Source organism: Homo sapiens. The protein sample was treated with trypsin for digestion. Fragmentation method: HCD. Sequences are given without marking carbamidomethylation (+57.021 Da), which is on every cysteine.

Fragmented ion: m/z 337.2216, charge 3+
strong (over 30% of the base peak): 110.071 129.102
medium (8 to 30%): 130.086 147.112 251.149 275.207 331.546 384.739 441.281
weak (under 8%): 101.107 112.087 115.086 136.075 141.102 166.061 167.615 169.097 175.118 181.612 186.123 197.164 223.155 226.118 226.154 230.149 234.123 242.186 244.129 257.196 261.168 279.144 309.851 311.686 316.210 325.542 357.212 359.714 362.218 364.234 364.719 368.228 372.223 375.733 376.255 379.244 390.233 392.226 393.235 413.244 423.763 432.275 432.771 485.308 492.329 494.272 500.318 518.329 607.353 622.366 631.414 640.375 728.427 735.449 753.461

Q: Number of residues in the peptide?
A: Number of residues: 8.

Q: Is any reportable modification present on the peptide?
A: None.

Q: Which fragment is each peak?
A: 147.11 = y1 | 275.21 = y2 | 390.23 = y3 | 518.33 = y4 | 631.41 = y5 | 316.21 = y5++ | 384.74 = y6++ | 441.28 = y7++ | 242.19 = b2 | 379.24 = b3 | 492.33 = b4 | 735.45 = b6 | 368.23 = b6++ | 432.28 = b7++ | 129.10 = y1-H2O | 130.09 = y1-NH3 | 257.20 = y2-H2O | 372.22 = y3-H2O | 500.32 = y4-H2O | 375.73 = y6-H2O++ | 432.77 = y7-NH3++ | 362.22 = b3-NH3 | 181.61 = b3-NH3++ | 359.71 = b6-NH3++ | 423.76 = b7-NH3++ | 101.11 = a1 | 331.55 = p-NH3+++ | 223.16 = int. LH-CO | 244.13 = int. KD | 251.15 = int. LH | 357.21 = int. LKD | 364.23 = int. LHL | 485.31 = int. LKDK | 494.27 = int. HLKD | 110.07 = Imm-H

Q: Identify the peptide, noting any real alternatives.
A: KLHLKDKK, secure

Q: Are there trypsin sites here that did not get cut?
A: The chain stayed uncut after K1, K5 and K7, which makes 3.

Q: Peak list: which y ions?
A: y1, y2, y3, y4, y5, y6 and y7.